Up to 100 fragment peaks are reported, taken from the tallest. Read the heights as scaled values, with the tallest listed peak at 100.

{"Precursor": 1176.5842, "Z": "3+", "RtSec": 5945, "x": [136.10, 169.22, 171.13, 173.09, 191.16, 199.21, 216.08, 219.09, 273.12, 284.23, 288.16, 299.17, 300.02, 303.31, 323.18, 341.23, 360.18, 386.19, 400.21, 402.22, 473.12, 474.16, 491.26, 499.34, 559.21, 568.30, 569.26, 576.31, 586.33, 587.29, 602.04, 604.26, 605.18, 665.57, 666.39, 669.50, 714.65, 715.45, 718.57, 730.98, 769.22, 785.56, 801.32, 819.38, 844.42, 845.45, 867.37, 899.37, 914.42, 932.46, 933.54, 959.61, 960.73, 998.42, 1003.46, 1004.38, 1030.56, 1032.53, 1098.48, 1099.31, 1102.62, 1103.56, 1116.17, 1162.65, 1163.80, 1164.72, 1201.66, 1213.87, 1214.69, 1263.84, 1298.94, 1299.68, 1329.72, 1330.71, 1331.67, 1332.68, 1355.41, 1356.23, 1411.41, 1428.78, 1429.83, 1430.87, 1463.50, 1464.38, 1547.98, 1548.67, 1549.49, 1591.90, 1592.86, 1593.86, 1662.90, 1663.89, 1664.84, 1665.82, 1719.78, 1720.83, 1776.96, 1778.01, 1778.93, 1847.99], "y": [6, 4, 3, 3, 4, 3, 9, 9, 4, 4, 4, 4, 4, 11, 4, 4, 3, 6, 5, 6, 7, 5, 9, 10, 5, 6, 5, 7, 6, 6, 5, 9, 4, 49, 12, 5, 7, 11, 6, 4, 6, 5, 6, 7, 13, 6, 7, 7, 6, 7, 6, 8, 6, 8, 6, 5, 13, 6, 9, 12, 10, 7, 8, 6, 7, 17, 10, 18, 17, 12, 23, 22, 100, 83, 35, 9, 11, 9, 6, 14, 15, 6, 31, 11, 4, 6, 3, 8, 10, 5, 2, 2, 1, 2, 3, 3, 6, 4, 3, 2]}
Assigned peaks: y2 303.31 | y3 402.22 | y6 715.45 | y7 844.42 | y8 959.61 | y9 1030.56 | y12 1329.72 | y12^2 665.57 | y13 1428.78 | y14 1591.90 | y15 1662.90 | y16 1719.78 | y17 1776.96 | y18 1847.99 | y22^2 1098.48 | y24^2 1213.87 | y26^2 1298.94 | y27^2 1355.41 | y31^2 1547.98 | b2 219.09 | b5 491.26 | b6 604.26 | b8 819.38 | b9 932.46 | b10 1003.46 | b11 1102.62 | b12 1201.66 | b3-H2O 288.16 | b5-H2O 473.12 | b6-H2O 586.33 | b8-H2O 801.32 | b9-H2O 914.42 | b18-H2O^2 867.37 | a2 191.16 | a6 576.31 | imm(Y) 136.10 | b6 M+1 605.18 | y7 M+1 845.45 | b11 M+1 1103.56 | y12 M+1 1330.71 | y13 M+1 1429.83 | y15 M+1 1663.89 | y16 M+1 1720.83 | y17 M+1 1778.01
Putative peptide: MSSQGISQIAVVMGSCTAGGAYVPAMADESIIVRK
Confidence: near certain, 99%
Mods: none | Calculated monoisotopic mass: 3526.7292 Da | Precursor mass error: +0.4 ppm | Share of listed intensity explained: 57% | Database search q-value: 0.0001 | Observed mass: 3526.731 Da

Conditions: The specimen is from Xenopus laevis. Sample details: material: egg extract; extract: biotinylated H3.3 N-terminal tail peptide pull-down, streptavidin beads. Digestion: trypsin. Instrument used: Orbitrap Fusion. Fragmentation used: HCD. The fragment scans are low resolution (about ±0.5 m/z).